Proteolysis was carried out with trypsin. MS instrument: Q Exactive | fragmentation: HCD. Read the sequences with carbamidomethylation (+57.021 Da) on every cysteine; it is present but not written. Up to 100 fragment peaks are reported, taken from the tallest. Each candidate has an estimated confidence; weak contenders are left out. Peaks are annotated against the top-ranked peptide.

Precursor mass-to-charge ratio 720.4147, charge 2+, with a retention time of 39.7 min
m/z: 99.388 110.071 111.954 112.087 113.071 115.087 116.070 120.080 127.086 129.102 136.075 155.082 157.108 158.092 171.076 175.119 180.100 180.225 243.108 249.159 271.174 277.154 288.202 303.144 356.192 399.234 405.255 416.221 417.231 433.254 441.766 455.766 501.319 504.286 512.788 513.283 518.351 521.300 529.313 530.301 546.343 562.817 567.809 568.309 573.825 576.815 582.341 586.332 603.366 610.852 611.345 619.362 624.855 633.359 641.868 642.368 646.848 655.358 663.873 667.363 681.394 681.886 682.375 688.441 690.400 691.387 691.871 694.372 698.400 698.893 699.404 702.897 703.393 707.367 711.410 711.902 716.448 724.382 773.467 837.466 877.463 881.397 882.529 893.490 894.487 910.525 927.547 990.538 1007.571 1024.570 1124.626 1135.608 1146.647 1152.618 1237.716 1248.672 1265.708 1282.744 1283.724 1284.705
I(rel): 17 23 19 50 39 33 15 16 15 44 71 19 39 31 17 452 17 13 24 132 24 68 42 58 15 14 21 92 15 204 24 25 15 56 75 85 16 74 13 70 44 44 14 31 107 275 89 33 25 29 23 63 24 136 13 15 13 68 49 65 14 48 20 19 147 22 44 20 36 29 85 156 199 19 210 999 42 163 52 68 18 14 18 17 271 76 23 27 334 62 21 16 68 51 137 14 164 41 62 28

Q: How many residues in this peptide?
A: Residue count: 12.

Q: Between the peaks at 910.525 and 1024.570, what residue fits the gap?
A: Gap: 114.045 | Match: asparagine (N) | Residue mass: 114.043

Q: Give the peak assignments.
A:
711.902	precursor-NH3²⁺
175.119	y1
1007.571	y9
576.815	b10²⁺
894.487	y8
711.410	precursor-H2O²⁺
433.254	b3
1265.708	b11
724.382	y6
1237.716	a11
633.359	b11²⁺
249.159	a2
573.825	y10-NH3²⁺
582.341	y10²⁺
513.283	y4-NH3
910.525	b8
512.788	b9²⁺
136.075	Y immonium
530.301	y4
1146.647	y10-NH3
655.358	y11-NH3²⁺
277.154	b2
837.466	y7
667.363	y5
1024.570	b9
504.286	y9²⁺
773.467	b7
1152.618	b10
112.087	R-NH3 immonium
663.873	y11²⁺
546.343	b4
716.448	b6
288.202	y2
157.108	y1-H2O
586.332	b5-NH3
158.092	y1-NH3
568.309	b10-NH3²⁺
990.538	y9-NH3
455.766	b8²⁺
603.366	b5
271.174	y2-NH3
243.108	int(NQ)
110.071	H immonium
1124.626	a10
405.255	a3
877.463	y8-NH3
882.529	a8
893.490	b8-NH3
1135.608	b10-NH3
356.192	int(NQI)
567.809	b10-H2O²⁺
1248.672	b11-NH3
399.234	y3-NH3
529.313	b4-NH3

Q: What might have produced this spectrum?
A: LYRLGLGHNQIR, near certain, 99%

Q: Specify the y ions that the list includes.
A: y1, y2, y4, y5, y6, y7, y8, y9, y10 and y11.

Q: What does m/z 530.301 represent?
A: m/z 530.301 is labelled y4, which refers to the last 4 residues (NQIR), charge 1+.

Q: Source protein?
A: Biglycan (BGN, P21810), residues 255 to 266.